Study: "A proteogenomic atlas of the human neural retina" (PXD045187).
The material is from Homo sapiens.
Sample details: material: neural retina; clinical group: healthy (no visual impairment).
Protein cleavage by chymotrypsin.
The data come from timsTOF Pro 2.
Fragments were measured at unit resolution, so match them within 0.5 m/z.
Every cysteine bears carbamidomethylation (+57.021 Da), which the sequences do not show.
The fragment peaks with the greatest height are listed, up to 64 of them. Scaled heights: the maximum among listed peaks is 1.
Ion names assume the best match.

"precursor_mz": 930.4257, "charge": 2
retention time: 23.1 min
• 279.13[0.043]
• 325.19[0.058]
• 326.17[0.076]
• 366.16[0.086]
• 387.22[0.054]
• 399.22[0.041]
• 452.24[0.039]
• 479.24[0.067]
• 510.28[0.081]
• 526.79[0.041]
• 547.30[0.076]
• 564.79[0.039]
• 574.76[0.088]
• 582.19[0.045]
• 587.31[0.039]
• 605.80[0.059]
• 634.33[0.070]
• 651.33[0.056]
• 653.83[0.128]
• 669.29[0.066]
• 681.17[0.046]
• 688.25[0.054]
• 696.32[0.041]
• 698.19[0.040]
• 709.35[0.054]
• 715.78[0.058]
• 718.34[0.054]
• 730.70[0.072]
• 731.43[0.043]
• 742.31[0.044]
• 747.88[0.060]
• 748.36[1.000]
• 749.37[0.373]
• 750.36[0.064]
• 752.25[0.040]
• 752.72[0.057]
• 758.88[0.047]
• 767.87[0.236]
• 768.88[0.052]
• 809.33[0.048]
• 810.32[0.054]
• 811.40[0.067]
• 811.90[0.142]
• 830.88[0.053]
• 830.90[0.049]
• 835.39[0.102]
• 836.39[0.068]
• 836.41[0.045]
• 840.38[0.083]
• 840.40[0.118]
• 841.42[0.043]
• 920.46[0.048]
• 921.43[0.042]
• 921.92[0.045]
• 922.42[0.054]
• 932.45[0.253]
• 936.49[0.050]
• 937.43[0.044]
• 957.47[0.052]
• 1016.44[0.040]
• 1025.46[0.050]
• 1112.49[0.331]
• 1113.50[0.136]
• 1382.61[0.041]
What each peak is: y3 +SGY (326.17), y6 +PEV (651.33), y7 +P (748.36), y8 +S (835.39), y9 +T (936.49), y14^2+ (747.88), b3 +SYD (366.16), b4 +I (479.24), b9 (1025.46), b10 +S (1112.49), b12^2+ +PP (653.83), b14^2+ +EV (767.87), b16^2+ +SG (840.38), y6-17 (634.33), y11-18^2+ or y11-17^2+ (574.76), y7 13C (749.37), y8 13C (836.39), b10 13C (1113.50)
Ranked matches:
#1 SYDISEKTTSPPEVSGY (near certain, 99%)
Modified residues: none; Precursor error: -5.6 ppm; Bonds covered: 9 of 16; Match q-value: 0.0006; Source protein: Microtubule-associated protein 1B (MAP1B, P46821); Protein positions: 1956-1972; Order not shown by the fragments: S1-D3, S5-T8, E13-V14, S15-G16